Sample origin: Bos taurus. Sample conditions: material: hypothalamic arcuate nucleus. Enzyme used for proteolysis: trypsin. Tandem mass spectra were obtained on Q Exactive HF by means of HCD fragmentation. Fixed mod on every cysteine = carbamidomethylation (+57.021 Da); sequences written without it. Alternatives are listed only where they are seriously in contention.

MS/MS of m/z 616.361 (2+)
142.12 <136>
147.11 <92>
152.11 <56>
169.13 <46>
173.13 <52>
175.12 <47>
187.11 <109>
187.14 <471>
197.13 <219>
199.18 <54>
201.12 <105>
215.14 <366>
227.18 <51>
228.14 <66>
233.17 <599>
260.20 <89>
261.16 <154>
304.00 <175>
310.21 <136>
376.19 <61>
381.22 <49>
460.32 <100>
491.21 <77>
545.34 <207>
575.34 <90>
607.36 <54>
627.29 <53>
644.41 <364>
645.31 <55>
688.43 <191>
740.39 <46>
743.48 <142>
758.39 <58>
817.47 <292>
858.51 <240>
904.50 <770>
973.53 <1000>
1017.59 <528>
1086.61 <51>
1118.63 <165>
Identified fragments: 147.11 (y_1 +K); 260.20 (y_2 +I); 460.32 (y_4 +SI); 575.34 (y_5 +D); 688.43 (y_6 +L); 817.47 (y_7 +E); 904.50 (y_8 +S); 1017.59 (y_9 +L); 1118.63 (y_10 +T); 215.14 (b_2 +LT); 197.13 (b_2-H2O); 310.21 (b_3-H2O); 187.14 (a_2); 607.36 (precursor-H2O++); 173.13 (internal LS-CO); 199.18 (internal II-CO); 201.12 (internal LS); 227.18 (internal II)
Rank 1: LTLSELDSIIK (prob. 0.99)
PTMs: none
Elemental formula: C55H98N12O19
Intensity explained: 50%
Backbone bonds with an ion: 9 of 10
Protein: Laminin subunit alpha-4 (LAMA4, A0A3Q1N9E9)
Position in protein: 546-556
Organism: Bos taurus
Observed mass: 1230.707 Da
Stretches of unproven order: S8-I9
Likely co-fragmented peptide: FIDDVVSAVLR (2+, m/z 617.35): 175.12 (y_1); 261.16 (b_2); 376.19 (b_3); 491.21 (b_4); 545.34 (y_5); 644.41 (y_6); 743.48 (y_7); 858.51 (y_8); 973.53 (y_9); 1086.61 (y_10)